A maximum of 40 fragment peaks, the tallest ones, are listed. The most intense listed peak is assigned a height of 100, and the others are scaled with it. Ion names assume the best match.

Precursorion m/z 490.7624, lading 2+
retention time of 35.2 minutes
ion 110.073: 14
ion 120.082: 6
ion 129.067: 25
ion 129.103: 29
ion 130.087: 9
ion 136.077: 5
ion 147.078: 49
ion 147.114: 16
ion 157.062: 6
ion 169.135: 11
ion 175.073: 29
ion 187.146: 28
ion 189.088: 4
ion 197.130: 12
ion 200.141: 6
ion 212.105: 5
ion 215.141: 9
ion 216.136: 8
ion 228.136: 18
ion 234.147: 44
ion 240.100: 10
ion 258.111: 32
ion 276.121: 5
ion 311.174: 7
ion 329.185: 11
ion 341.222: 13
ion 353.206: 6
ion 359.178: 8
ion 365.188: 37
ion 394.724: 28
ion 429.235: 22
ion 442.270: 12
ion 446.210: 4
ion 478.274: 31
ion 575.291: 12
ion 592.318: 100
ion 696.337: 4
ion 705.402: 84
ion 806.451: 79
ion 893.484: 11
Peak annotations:
147.11,y1 +K
234.15,y2 +S
365.19,y3 +M
478.27,y4 +L
592.32,y5 +N
705.40,y6 +L
353.21,y6^2
806.45,y7 +T
893.48,y8 +S
175.07,b2 +SS
276.12,b3 +T
129.10,y1-18
130.09,y1-17
216.14,y2-18
575.29,y5-17
394.72,y7-18^2
157.06,b2-18
258.11,b3-18
147.08,a2
187.15,internal-TL-28
189.09,internal-ST
197.13,internal-TL-18
200.14,internal-LN-28
215.14,internal-TL
228.14,internal-LN
311.17,internal-TLN-18
329.19,internal-TLN
341.22,internal-LNL
359.18,internal-NLM
442.27,internal-TLNL
446.21,internal-NLMS
Suggested sequence: SSTLNLMSK (high)
Mods: none
Molecular formula: C40H73N11O15S
Mass error: +9.6 ppm
Cleavages seen: 8 of 8
Source protein: Zinc finger and BTB domain-containing protein 39 (ZBTB39, O15060)
Protein positions: 670-678
Species: Homo sapiens
Residues the ladder does not order: none

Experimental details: This sample is of Homo sapiens origin. MS/MS fragmentation: HCD.